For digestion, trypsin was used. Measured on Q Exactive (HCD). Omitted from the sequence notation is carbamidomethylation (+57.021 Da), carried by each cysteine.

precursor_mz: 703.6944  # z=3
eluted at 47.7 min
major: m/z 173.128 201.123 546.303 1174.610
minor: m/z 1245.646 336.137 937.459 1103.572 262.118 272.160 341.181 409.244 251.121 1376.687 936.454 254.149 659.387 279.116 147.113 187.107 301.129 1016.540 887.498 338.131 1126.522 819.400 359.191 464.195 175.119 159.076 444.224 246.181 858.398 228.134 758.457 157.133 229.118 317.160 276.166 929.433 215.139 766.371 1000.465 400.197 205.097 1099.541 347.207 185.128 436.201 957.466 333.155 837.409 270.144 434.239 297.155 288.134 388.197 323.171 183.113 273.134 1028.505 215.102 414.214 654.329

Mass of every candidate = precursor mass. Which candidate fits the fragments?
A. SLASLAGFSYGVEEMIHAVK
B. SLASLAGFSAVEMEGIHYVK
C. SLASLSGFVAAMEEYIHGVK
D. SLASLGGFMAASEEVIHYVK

D, SLASLGGFMAASEEVIHYVK.

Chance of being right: 99%
Labelled peaks:
147.11 → y1
157.13 → int LA-CO
159.08 → int AS
173.13 → a2
183.11 → b2-H2O
185.13 → int LA
201.12 → b2
205.10 → int GF
228.13 → int LGG
229.12 → int EV
246.18 → y2
251.12 → int FM-CO
254.15 → b3-H2O
262.12 → int GGF
272.16 → b3
273.13 → int HY-CO
279.12 → int FM
301.13 → int HY
336.14 → int GFM
341.18 → b4-H2O
359.19 → b4
400.20 → int HYV
409.24 → y3
414.21 → int IHY
546.30 → y4
659.39 → y5
758.46 → y6
819.40 → y15++
887.50 → y7
1016.54 → y8
1103.57 → y9
1174.61 → y10
1245.65 → y11
1376.69 → y12